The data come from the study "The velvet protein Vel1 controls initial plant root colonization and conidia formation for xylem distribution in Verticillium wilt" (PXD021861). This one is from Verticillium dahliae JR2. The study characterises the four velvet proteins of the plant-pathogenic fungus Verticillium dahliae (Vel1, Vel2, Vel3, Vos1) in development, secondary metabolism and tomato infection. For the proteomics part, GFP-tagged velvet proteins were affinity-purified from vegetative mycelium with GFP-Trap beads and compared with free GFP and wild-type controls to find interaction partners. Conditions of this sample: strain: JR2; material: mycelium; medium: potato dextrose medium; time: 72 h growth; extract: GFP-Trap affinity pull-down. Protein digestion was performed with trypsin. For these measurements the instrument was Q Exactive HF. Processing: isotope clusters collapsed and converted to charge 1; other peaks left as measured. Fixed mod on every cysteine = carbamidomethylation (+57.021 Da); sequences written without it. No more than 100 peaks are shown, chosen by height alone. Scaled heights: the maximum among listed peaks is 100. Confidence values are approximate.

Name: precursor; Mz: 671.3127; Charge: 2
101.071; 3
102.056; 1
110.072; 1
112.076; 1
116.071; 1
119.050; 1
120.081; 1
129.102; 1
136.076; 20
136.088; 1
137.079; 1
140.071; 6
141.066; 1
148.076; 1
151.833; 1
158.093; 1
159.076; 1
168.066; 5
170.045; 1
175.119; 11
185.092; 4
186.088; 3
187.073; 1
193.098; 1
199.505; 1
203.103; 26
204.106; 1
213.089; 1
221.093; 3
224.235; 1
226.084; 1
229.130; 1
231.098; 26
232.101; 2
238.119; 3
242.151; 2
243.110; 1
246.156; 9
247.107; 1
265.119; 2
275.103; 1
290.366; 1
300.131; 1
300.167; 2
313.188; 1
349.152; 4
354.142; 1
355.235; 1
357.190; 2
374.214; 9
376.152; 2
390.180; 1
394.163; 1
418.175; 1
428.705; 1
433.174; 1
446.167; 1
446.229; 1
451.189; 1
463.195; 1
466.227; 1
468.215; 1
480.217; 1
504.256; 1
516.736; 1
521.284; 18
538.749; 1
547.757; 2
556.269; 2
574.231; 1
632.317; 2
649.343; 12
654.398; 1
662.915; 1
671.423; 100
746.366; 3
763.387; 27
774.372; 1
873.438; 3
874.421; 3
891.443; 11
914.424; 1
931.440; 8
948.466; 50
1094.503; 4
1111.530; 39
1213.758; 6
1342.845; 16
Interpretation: TEYGQNQFQAR - 0.99
PTMs: none; Precursor error: -0.1 ppm; Bond coverage: 9 of 10; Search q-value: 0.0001; Residues whose order the peaks leave open: T1-E2
Interpreted peaks: [(101.071, "Q immonium"), (102.056, "E immonium"), (120.081, "F immonium"), (136.076, "Y immonium"), (137.079, "Y immonium isotope"), (158.093, "y1-NH3"), (175.119, "y1"), (186.088, "internal-GQ"), (193.098, "internal-YG-CO"), (203.103, "a2"), (204.106, "a2 isotope"), (213.089, "b2-H2O"), (221.093, "internal-YG"), (229.130, "y2-NH3"), (231.098, "b2"), (232.101, "b2 isotope"), (243.110, "internal-QN"), (246.156, "y2"), (300.131, "internal-GQN"), (349.152, "internal-YGQ"), (357.190, "y3-NH3"), (374.214, "y3"), (376.152, "b3-H2O"), (390.180, "internal-NQF"), (394.163, "b3"), (433.174, "b4-H2O"), (446.229, "y7^2"), (463.195, "internal-YGQN"), (466.227, "y8-NH3^2"), (504.256, "y4-NH3"), (521.284, "y4"), (547.757, "y9-NH3^2"), (556.269, "y9^2"), (632.317, "y5-NH3"), (649.343, "y5"), (746.366, "y6-NH3"), (763.387, "y6"), (874.421, "y7-NH3"), (891.443, "y7"), (931.440, "y8-NH3"), (948.466, "y8"), (1094.503, "y9-NH3"), (1111.530, "y9")]